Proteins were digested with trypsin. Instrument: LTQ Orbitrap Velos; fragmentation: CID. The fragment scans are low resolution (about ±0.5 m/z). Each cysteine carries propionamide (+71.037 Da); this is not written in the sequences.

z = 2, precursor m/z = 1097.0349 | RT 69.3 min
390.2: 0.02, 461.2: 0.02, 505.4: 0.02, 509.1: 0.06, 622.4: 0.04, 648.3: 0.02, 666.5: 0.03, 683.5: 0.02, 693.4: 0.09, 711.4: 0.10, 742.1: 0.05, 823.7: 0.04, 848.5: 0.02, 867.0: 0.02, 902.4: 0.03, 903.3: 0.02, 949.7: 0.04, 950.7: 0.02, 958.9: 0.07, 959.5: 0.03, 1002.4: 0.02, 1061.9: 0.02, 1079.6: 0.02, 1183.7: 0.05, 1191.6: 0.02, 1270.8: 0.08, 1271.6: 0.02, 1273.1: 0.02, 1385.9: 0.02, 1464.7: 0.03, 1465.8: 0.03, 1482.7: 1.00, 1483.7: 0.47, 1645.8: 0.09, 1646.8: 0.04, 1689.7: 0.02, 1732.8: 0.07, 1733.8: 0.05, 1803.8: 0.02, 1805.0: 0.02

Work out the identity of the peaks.
- 390.2: b3
- 461.2: b4
- 505.4: y5
- 693.4: b6-H2O
- 711.4: b6
- 742.1: y14++
- 823.7: y15++
- 848.5: y8
- 902.4: y17++
- 949.7: y9
- 950.7: y9 13C
- 958.9: y18++
- 1183.7: y11
- 1270.8: y12
- 1271.6: y12 13C
- 1464.7: y14-H2O
- 1482.7: y14
- 1483.7: y14 13C
- 1645.8: y15
- 1646.8: y15 13C
- 1732.8: y16
- 1733.8: y16 13C
- 1803.8: y17
- 1805.0: y17 13C

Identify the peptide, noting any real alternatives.
LYLASYPDSSFTDEVSSLAK - 99%

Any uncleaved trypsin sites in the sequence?
Count: 0.

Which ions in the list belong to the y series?
y5, y8, y9, y11, y12, y14, y15, y16, y17 and y18.